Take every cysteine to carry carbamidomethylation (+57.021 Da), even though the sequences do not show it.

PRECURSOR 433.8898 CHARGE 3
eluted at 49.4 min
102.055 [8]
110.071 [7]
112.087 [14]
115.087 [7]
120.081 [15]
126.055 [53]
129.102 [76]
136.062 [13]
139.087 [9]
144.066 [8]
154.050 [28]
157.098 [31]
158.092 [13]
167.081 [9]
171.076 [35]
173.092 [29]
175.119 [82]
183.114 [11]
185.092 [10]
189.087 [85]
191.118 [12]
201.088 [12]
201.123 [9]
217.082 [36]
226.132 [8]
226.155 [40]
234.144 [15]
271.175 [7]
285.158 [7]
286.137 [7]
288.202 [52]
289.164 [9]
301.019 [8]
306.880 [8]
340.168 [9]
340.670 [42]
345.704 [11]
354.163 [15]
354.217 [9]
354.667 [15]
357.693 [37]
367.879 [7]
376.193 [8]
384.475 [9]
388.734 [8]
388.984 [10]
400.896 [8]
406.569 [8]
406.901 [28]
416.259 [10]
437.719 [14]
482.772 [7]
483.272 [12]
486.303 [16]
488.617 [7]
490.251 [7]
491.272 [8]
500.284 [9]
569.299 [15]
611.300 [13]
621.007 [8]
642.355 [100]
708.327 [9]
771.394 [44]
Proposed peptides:
1) SESPKEPEQLR (almost certain)
Modified residues: none; Molecular formula: C54H90N16O21; Theoretical neutral mass: 1298.6466 Da; Precursor mass error: +0.7 ppm; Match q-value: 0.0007; Precursor neutral mass: 1298.648 Da; Residues the ladder does not order: S1-E2, S3-K5, P7-E8
Annotation: 102.055 imm E; 112.087 imm R-NH3; 158.092 y1-NH3; 175.119 y1; 189.087 a2; 217.082 b2; 271.175 y2-NH3; 288.202 y2; 416.259 y3; 642.355 y5; 771.394 y6

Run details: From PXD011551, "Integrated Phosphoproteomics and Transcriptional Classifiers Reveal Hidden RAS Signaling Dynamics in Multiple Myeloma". The sample is from Homo sapiens. Recorded for this sample: health: multiple myeloma; strain: AMO-1; extract: phosphopeptide enrichment (Fe3+-IMAC). The enzyme used for digestion was trypsin. Instrument: Q Exactive Plus, HCD.